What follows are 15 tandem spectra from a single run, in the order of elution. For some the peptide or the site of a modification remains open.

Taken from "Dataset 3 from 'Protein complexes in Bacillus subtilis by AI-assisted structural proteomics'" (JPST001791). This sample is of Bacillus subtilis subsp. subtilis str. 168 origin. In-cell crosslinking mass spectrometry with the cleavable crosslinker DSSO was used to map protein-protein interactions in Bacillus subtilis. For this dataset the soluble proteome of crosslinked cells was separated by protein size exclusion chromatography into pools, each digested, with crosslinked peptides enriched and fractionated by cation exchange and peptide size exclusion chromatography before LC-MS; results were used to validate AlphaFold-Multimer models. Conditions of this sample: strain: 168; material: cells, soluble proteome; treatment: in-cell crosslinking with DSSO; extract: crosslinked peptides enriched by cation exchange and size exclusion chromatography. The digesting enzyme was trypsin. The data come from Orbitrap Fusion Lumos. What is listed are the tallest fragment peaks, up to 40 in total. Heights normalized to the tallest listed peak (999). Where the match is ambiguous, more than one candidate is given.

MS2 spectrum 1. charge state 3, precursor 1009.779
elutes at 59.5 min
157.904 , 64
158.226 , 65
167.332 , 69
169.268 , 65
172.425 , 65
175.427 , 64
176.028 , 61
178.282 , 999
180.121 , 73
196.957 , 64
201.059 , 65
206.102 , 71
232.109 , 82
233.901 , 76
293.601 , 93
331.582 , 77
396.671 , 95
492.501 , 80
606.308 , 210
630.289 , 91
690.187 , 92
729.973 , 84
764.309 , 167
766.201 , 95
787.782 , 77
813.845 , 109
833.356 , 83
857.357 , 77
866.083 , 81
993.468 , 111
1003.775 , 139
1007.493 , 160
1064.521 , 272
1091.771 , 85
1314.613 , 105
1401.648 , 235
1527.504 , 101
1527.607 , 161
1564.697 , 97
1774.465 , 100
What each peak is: 606.308: y6, 1007.493: y10, 1064.521: y11, 1314.613: y13, 1401.648: y14, 630.289: b5, 1527.607: b12, 764.309: b12^2, 813.845: b13^2, 857.357: b14^2, 1003.775: parent-18^3
Top hit: HIDTYLEM[+15.9949]DFMDVSSYGNSTVSSGEVK
Confidence in the match: weak, 55%
Close rivals: HIDTYLEMDFM[+15.9949]DVSSYGNSTVSSGEVK (very weak, 35%)
Measured neutral mass: 3026.315 Da

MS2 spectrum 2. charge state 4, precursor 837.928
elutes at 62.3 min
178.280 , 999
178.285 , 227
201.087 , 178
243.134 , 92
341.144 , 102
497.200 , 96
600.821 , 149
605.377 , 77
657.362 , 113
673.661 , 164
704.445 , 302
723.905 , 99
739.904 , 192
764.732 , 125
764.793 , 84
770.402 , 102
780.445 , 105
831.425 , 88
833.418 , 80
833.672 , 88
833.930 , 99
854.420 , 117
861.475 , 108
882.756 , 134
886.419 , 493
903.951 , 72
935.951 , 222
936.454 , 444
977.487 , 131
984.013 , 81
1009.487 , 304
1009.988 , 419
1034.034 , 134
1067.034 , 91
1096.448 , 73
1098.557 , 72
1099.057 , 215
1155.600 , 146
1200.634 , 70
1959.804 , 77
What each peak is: 886.419: y15^2, 935.951: y16^2, 1009.487: y17^2, 605.377: b5, 704.445: b6, 739.904: b13^2, 854.420: y15-64^2, 903.951: y16-64^2, 977.487: y17-64^2, 1200.634: b11-18, 600.821: b11-18^2, 657.362: b12-18^2, 833.418: parent-18^4, 833.672: parent-17^4, 341.144: PEN internal, 833.930: parent-17^4 isotope, 936.454: y16^2 isotope, 1009.988: y17^2 isotope
Top hit: ILQHLVPENSSLFVGNSM[+15.9949]PIRDVDTFFEK
Confidence in the match: weak, 60%
Close rivals: none
Measured neutral mass: 3347.683 Da

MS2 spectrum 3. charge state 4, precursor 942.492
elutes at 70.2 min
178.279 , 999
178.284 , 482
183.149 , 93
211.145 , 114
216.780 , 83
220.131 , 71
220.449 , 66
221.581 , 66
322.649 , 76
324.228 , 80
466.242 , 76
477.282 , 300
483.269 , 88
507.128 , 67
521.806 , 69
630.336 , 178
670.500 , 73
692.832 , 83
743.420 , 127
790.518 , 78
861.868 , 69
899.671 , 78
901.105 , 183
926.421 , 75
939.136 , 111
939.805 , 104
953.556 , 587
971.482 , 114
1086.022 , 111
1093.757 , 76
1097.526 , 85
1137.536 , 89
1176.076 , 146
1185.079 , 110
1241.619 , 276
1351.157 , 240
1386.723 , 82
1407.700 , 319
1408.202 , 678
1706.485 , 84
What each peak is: 483.269: y4, 630.336: y5, 743.420: y6, 953.556: y8, 477.282: y8^2, 1351.157: b24^2, 901.105: b24^3, 1407.700: b25^2, 466.242: y4-17, 324.228: IPI internal, 1408.202: b25^2 isotope
Top hit: TTNVQLLREPETAESFHDTPTLYGIPILFPPNR
Confidence in the match: weak, 60%
Close rivals: none
Measured neutral mass: 3765.939 Da

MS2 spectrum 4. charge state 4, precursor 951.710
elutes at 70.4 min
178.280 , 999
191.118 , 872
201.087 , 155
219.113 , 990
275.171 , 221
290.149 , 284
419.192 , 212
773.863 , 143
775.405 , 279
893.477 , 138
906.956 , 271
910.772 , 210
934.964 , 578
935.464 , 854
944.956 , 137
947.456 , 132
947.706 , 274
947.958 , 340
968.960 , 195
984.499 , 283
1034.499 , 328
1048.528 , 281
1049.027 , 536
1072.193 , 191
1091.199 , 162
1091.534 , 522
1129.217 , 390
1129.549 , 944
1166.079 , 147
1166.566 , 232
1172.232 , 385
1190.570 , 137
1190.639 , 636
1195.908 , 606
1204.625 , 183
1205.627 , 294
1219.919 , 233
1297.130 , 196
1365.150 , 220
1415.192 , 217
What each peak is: 275.171: y3, 893.477: y8, 1190.639: y11, 775.405: y14^2, 934.964: y17^2, 984.499: y18^2, 1048.528: y20^2, 1365.150: y25^2, 1034.499: y28^3, 1072.193: y29^3, 1091.199: y30^3, 1129.217: y31^3, 1172.232: y32^3, 1195.908: y33^3, 219.113: b2, 290.149: b3, 419.192: b4, 1219.919: b34^3, 191.118: a2, 947.456: parent-17^4, 201.087: AE internal, 935.464: y17^2 isotope, 947.706: parent-17^4 isotope, 947.958: parent-17^4 2nd isotope, 1049.027: y20^2 isotope, 1091.534: y30^3 isotope, 1129.549: y31^3 isotope
Top hit: FAAENGIC[+71.0371]VVHDFAYGAVGFDGC[+71.0371]KPLSFLQTEGAK
Confidence in the match: strong, 90%
Close rivals: none
Measured neutral mass: 3802.811 Da

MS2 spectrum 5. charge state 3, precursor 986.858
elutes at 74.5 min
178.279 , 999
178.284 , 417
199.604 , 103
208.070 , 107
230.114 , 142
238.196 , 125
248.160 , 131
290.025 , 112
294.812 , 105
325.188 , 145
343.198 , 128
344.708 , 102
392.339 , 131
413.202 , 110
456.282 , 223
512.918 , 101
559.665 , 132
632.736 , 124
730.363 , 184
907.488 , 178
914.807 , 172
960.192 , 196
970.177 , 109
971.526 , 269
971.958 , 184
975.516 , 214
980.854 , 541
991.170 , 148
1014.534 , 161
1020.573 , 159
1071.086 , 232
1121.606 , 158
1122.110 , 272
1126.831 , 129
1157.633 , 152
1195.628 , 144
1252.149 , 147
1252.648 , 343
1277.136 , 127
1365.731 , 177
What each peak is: 248.160: y2, 907.488: y8, 1020.573: y9, 1157.633: y10, 1071.086: y19^2, 1121.606: y20^2, 1252.149: y22^2, 230.114: b2, 343.198: b3, 456.282: b4, 325.188: b3-18, 980.854: parent-18^3, 1122.110: y20^2 isotope, 1252.648: y22^2 isotope
Top hit: QTLLNM[+15.9949]TSLSINEINIHIVGIQFDTK
Confidence in the match: strong, 90%
Close rivals: none
Modifications: oxidation on M6
Calculated mass: 2957.5532 Da
Measured neutral mass: 2957.552 Da

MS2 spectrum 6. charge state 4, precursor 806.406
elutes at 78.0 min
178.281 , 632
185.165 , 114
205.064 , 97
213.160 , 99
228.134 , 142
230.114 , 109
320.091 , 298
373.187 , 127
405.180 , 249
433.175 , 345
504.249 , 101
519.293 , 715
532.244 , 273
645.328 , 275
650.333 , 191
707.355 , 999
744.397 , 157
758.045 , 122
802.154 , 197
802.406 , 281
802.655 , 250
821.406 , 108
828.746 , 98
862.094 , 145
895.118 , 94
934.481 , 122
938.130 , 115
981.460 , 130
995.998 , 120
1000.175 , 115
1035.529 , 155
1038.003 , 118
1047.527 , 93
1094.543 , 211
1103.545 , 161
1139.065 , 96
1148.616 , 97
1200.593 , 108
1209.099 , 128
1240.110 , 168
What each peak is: 519.293: y4, 650.333: y5, 707.355: y6, 934.481: y8, 1035.529: y9, 1148.616: y10, 995.998: y17^2, 1103.545: y19^2, 1139.065: y20^2, 1240.110: y22^2, 205.064: b2, 320.091: b3, 433.175: b4, 532.244: b5, 645.328: b6, 744.397: b7, 981.460: b18^2, 1038.003: b19^2, 1094.543: b20^2, 1209.099: b22^2, 1200.593: b22-17^2, 405.180: a4, 504.249: a5, 802.154: parent-17^4, 185.165: IV-28 internal, 213.160: IV internal, 228.134: QV internal, 230.114: TQ internal, 373.187: PFQ internal, 802.406: parent-17^4 isotope, 802.655: parent-17^4 2nd isotope
Top hit: GM[+15.9949]DIVIVTTANTDEEARELLTQVGMPFQK
Confidence in the match: very strong, 99%
Close rivals: none
Modifications: oxidation on M2
Calculated mass: 3221.5948 Da
Measured neutral mass: 3221.595 Da

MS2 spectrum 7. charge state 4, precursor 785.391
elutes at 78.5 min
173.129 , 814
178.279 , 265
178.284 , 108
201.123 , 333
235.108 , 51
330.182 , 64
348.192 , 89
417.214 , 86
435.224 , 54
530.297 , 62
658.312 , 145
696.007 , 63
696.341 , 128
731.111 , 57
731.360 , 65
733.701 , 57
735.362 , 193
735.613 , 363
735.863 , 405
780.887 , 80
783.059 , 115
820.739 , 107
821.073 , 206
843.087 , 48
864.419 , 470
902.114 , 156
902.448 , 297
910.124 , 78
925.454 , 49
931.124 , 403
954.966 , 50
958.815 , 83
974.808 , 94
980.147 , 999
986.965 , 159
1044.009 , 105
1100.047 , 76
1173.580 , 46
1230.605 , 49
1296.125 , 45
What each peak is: 986.965: y17^2, 658.312: y17^3, 696.007: y18^3, 1100.047: y19^2, 733.701: y19^3, 1173.580: y20^2, 1230.605: y21^2, 820.739: y21^3, 1296.125: y22^2, 864.419: y22^3, 902.114: y23^3, 931.124: y24^3, 980.147: y25^3, 735.362: y25^4, 201.123: b2, 348.192: b3, 435.224: b4, 954.966: y17-64^2, 330.182: b3-18, 417.214: b4-18, 530.297: b5-18, 173.129: a2, 780.887: parent-18^4, 235.108: FS internal, 696.341: y18^3 isotope, 735.613: y25^4 isotope, 735.863: y25^4 2nd isotope, 821.073: y21^3 isotope, 902.448: y23^3 isotope
Top hit: SIFSIMNFLLPERDILSM[+15.9949]HC[+71.0371]SANVGEK
Confidence in the match: strong, 90%
Close rivals: none
Measured neutral mass: 3137.535 Da

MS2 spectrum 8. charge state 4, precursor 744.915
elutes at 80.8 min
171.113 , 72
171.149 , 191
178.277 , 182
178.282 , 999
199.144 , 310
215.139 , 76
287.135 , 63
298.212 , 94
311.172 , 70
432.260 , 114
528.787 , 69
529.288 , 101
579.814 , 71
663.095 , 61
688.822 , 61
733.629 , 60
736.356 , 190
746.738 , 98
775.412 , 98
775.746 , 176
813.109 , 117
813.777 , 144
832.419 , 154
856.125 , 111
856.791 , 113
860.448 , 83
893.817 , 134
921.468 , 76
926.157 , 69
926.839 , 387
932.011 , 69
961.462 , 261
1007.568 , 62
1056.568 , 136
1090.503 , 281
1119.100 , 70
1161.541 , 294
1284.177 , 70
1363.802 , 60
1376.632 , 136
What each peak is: 860.448: y8, 1056.568: y10, 528.787: y10^2, 1119.100: y21^2, 775.412: y22^3, 813.109: y23^3, 856.125: y24^3, 893.817: y25^3, 926.839: y26^3, 199.144: b2, 298.212: b3, 171.149: a2, 775.746: y22^3 isotope
Top hit: VVVLELSFLDAVHNLGITPVGIADDNKK
Confidence in the match: strong, 90%
Close rivals: none
Modifications: none
Calculated mass: 2975.6332 Da
Measured neutral mass: 2975.631 Da

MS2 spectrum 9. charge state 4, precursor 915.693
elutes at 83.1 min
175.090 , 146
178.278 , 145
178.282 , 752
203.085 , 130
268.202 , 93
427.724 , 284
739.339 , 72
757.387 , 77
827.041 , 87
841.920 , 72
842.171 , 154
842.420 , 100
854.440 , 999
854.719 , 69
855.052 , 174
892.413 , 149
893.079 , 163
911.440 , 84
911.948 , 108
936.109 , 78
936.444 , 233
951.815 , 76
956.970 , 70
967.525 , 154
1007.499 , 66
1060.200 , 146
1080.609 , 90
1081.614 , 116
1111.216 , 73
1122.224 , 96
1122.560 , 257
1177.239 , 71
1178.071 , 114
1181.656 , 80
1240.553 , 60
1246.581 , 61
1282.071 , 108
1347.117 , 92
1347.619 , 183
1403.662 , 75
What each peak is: 757.387: y7, 854.440: y8, 427.724: y8^2, 967.525: y9, 1080.609: y10, 1181.656: y11, 203.085: b2, 827.041: b21^3, 1347.117: b23^2, 1403.662: b24^2, 936.109: b24^3, 1282.071: b22-17^2, 175.090: a2, 911.440: parent-17^4, 936.444: b24^3 isotope, 1081.614: y10 isotope, 1347.619: b23^2 isotope
Top hit: MAESFQAEEVGFFHIDHFENLTLLPGSTAFFK
Confidence in the match: weak, 60%
Close rivals: none
Measured neutral mass: 3658.743 Da

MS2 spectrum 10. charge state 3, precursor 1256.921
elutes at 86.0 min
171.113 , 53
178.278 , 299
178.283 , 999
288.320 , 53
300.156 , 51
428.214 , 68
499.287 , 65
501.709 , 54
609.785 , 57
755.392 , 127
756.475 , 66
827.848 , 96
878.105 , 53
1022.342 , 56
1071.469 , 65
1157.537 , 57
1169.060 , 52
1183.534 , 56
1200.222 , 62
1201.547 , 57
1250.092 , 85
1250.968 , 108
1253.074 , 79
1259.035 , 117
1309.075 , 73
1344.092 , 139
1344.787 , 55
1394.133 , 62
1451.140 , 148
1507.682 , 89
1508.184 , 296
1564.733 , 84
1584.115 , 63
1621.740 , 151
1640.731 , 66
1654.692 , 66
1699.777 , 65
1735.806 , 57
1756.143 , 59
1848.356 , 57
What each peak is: 1654.692: y15, 827.848: y15^2, 1259.035: y24^2, 1344.092: y26^2, 1451.140: y28^2, 1507.682: y29^2, 1621.740: y31^2, 1699.777: y33^2, 1200.222: y35^3, 171.113: b2, 300.156: b3, 428.214: b5, 755.392: b8, 1508.184: y29^2 isotope
Top hit: AVEAGVDIIDVAVSSMAGLTSQPSASGFYHAM[+15.9949]EGNDR
Confidence in the match: strong, 90%
Close rivals: none
Modifications: oxidation on M32
Calculated mass: 3767.7407 Da
Measured neutral mass: 3767.741 Da

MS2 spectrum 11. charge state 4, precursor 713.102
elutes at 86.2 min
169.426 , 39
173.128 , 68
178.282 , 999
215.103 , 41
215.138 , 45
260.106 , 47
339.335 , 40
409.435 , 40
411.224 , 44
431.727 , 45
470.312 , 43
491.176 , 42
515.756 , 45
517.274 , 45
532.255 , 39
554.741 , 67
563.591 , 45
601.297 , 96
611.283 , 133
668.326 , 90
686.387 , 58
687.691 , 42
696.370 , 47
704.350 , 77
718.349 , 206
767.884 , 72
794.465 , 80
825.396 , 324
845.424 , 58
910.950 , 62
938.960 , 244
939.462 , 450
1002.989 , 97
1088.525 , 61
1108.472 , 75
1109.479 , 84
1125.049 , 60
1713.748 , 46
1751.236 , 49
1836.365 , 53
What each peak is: 532.255: y4, 1108.472: y10, 554.741: y10^2, 611.283: y11^2, 718.349: y13^2, 767.884: y14^2, 825.396: y15^2, 938.960: y18^2, 1002.989: y19^2, 1125.049: y21^2, 215.138: b2, 601.297: b5, 845.424: b7, 696.370: b6-18, 939.462: y18^2 isotope, 1109.479: y10 isotope
Top hit: LTAWELMQGGIDVTLITDSMAAHTM[+15.9949]K
Confidence in the match: moderate, 65%
Close rivals: LTAWELMQGGIDVTLITDSM[+15.9949]AAHTMK (very weak, 25%)
Measured neutral mass: 2848.379 Da

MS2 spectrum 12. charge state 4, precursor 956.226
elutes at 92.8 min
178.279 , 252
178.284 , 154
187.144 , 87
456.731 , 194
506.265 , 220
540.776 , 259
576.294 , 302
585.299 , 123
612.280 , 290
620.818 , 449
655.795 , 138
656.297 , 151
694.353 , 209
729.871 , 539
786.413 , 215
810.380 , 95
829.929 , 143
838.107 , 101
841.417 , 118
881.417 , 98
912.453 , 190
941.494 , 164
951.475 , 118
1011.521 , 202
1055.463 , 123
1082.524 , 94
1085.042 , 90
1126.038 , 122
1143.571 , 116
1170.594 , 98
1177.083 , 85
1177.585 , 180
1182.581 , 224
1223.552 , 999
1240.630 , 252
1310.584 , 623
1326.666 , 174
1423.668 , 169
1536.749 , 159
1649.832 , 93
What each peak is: 810.380: y6, 881.417: y7, 1055.463: y8, 1223.552: y10, 612.280: y10^2, 1310.584: y11, 655.795: y11^2, 1423.668: y12, 1536.749: y13, 1649.832: y14, 1082.524: y19^2, 1126.038: y20^2, 1182.581: y21^2, 841.417: b7, 912.453: b8, 456.731: b8^2, 1011.521: b9, 506.265: b9^2, 585.299: b11^2, 1240.630: b12, 620.818: b12^2, 694.353: b13^2, 729.871: b14^2, 786.413: b15^2, 829.929: b16^2, 951.475: b18^2, 1143.571: b22^2, 540.776: b10-18^2, 576.294: b11-18^2, 656.297: y11^2 isotope
Top hit: RVDNVEQAVSAAFALSNEGDVILLSPAC[+71.0371]ASWDQFK
Confidence in the match: strong, 90%
Close rivals: none
Measured neutral mass: 3820.875 Da

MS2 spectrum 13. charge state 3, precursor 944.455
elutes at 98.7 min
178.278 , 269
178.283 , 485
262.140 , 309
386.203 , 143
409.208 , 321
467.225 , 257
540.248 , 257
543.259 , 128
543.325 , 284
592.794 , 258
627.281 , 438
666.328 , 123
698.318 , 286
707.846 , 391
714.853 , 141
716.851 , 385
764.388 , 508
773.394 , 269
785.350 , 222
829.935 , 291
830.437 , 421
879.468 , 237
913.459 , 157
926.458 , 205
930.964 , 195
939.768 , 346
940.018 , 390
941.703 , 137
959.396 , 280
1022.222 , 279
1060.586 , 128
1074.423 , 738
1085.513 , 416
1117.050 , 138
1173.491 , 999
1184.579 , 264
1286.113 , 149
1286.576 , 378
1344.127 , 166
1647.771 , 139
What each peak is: 262.140: y2, 409.208: y3, 540.248: y4, 627.281: y5, 698.318: y6, 785.350: y7, 959.396: y8, 1074.423: y9, 1173.491: y10, 1286.576: y11, 1647.771: y14, 386.203: b3, 1085.513: b10, 543.259: b10^2, 1184.579: b11, 592.794: b11^2, 666.328: b12^2, 716.851: b13^2, 773.394: b14^2, 829.935: b15^2, 879.468: b16^2, 707.846: b13-18^2, 764.388: b14-18^2, 830.437: b15^2 isotope
Top hit: KQEPSSEIDAVFTLLVDC[+71.0371]SASMFDK
Confidence in the match: strong, 90%
Close rivals: none
Measured neutral mass: 2830.343 Da

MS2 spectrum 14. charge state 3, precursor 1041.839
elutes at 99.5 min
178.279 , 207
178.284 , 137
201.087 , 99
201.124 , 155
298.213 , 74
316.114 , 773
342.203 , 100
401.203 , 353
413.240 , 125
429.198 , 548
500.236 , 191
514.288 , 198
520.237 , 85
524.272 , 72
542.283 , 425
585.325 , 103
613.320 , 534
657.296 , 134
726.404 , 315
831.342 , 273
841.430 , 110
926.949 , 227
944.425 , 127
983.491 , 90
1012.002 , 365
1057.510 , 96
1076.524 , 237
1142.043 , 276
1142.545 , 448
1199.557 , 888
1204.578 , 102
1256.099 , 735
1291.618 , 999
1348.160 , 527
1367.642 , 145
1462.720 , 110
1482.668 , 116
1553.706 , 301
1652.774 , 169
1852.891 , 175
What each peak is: 520.237: y5, 657.296: y6, 831.342: y7, 944.425: y8, 1057.510: y9, 1204.578: y10, 1367.642: y11, 1482.668: y12, 1553.706: y13, 1652.774: y14, 1852.891: y16, 926.949: y16^2, 983.491: y17^2, 1012.002: y18^2, 1076.524: y19^2, 1142.043: y20^2, 1199.557: y21^2, 1256.099: y22^2, 1291.618: y23^2, 1348.160: y24^2, 201.087: b2, 316.114: b3, 429.198: b4, 542.283: b5, 613.320: b6, 726.404: b7, 841.430: b8, 524.272: b5-18, 401.203: a4, 514.288: a5, 585.325: a6, 201.124: IS internal, 298.213: ILA internal, 342.203: DIL internal, 413.240: DILA internal, 1142.545: y20^2 isotope
Top hit: AEDILALDMEGISLVADYFLIC[+71.0371]HGNSDK
Confidence in the match: strong, 90%
Close rivals: none
Measured neutral mass: 3122.495 Da

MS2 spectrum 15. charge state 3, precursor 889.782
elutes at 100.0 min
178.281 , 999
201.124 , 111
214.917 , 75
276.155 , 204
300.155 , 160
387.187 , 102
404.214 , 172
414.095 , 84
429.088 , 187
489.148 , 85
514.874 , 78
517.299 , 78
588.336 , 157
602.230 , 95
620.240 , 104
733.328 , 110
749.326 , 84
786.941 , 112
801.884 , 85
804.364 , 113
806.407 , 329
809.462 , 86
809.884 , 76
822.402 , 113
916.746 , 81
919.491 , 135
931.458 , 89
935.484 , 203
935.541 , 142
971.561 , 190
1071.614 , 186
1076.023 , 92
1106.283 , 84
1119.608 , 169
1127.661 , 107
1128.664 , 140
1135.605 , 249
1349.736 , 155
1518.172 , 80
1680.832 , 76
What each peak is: 276.155: y2, 404.214: y3, 517.299: y4, 588.336: y5, 822.402: y7, 935.484: y8, 1135.605: y10, 1349.736: y12, 620.240: b5, 733.328: b6, 804.364: b7, 387.187: y3-17, 489.148: b4-18, 602.230: b5-18
Top hit: EMDMLLATGEQVTISLLSM[+15.9949]ALQEK
Confidence in the match: strong, 90%
Close rivals: none
Modifications: oxidation on M19
Calculated mass: 2666.3217 Da
Measured neutral mass: 2666.324 Da